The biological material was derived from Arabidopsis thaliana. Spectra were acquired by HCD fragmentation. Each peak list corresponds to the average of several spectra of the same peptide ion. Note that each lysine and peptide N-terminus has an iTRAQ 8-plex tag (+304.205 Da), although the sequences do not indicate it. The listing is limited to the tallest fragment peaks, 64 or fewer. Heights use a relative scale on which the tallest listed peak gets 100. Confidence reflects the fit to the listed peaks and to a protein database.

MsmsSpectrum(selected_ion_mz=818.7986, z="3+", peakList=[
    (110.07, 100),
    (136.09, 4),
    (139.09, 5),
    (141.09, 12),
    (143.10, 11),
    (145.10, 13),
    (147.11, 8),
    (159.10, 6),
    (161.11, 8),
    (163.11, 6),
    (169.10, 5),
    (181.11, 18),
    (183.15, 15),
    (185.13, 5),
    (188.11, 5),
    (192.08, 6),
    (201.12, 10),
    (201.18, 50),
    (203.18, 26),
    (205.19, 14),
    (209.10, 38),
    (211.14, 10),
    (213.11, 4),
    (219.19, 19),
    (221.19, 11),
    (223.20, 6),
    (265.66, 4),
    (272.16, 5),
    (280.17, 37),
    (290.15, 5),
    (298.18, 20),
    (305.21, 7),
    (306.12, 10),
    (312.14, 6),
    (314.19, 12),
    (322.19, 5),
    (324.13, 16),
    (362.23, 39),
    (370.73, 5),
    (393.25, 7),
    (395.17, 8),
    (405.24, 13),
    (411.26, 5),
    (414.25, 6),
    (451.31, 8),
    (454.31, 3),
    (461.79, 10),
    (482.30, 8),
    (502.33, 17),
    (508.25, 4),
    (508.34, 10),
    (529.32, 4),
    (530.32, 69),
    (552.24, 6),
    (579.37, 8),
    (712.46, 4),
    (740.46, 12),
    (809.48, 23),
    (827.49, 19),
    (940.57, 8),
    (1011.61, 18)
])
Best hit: GPAPLSLALAHADIDEAGK (near certain, 99%)
Elemental formula: C95[13C]14H180N28[15N]2O33
Calculated monoisotopic mass: 2453.3739 Da
Share of listed intensity explained: 52%
Backbone bonds with an ion: 9 of 18
Ion assignments:
H immonium: 110.07
int SLA: 272.16
int PLS-H2O: 280.17
int PLS: 298.18
cleaved tag: 305.21
int LAH: 322.19
int HAD: 324.13
b1: 362.23
int AHAD: 395.17
int PLSL: 411.26
y1: 451.31
int PLSLA: 482.30
a3: 502.33
y2: 508.34
b3: 530.32
y3: 579.37
a5: 712.46
b5: 740.46
b6-H2O: 809.48
b6: 827.49
b7: 940.57
b8: 1011.61